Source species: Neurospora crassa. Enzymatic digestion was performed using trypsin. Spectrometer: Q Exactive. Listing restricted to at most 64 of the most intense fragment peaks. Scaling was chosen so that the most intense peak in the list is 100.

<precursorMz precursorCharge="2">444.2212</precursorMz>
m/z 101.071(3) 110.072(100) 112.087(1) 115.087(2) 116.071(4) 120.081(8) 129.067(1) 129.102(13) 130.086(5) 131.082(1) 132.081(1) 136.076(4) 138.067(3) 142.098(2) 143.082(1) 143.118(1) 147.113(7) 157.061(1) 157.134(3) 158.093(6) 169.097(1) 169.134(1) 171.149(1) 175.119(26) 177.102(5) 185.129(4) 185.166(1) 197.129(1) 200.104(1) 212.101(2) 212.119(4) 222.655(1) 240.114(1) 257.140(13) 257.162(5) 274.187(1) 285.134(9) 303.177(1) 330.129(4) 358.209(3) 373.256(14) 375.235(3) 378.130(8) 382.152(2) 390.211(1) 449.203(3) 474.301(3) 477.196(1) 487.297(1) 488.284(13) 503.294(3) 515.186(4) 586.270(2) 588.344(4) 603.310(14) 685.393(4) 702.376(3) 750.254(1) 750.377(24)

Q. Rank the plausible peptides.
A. HFDDVVR
Confidence: 99%

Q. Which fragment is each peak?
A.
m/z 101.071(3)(n/a) 110.072(100)(immonium H) 112.087(1)(immonium R-NH3) 115.087(2)(n/a) 116.071(4)(n/a) 120.081(8)(immonium F) 129.067(1)(n/a) 129.102(13)(n/a) 130.086(5)(n/a) 131.082(1)(n/a) 132.081(1)(n/a) 136.076(4)(n/a) 138.067(3)(n/a) 142.098(2)(n/a) 143.082(1)(n/a) 143.118(1)(n/a) 147.113(7)(n/a) 157.061(1)(n/a) 157.134(3)(n/a) 158.093(6)(y1-NH3) 169.097(1)(n/a) 169.134(1)(n/a) 171.149(1)(n/a) 175.119(26)(y1) 177.102(5)(n/a) 185.129(4)(n/a) 185.166(1)(n/a) 197.129(1)(n/a) 200.104(1)(n/a) 212.101(2)(n/a) 212.119(4)(n/a) 222.655(1)(n/a) 240.114(1)(n/a) 257.140(13)(a2) 257.162(5)(y2-NH3) 274.187(1)(y2) 285.134(9)(b2) 303.177(1)(n/a) 330.129(4)(internal DDV) 358.209(3)(n/a) 373.256(14)(y3) 375.235(3)(n/a) 378.130(8)(internal FDD) 382.152(2)(b3-H2O) 390.211(1)(n/a) 449.203(3)(n/a) 474.301(3)(n/a) 477.196(1)(internal FDDV) 487.297(1)(n/a) 488.284(13)(y4) 503.294(3)(n/a) 515.186(4)(b4) 586.270(2)(n/a) 588.344(4)(n/a) 603.310(14)(y5) 685.393(4)(n/a) 702.376(3)(n/a) 750.254(1)(n/a) 750.377(24)(y6)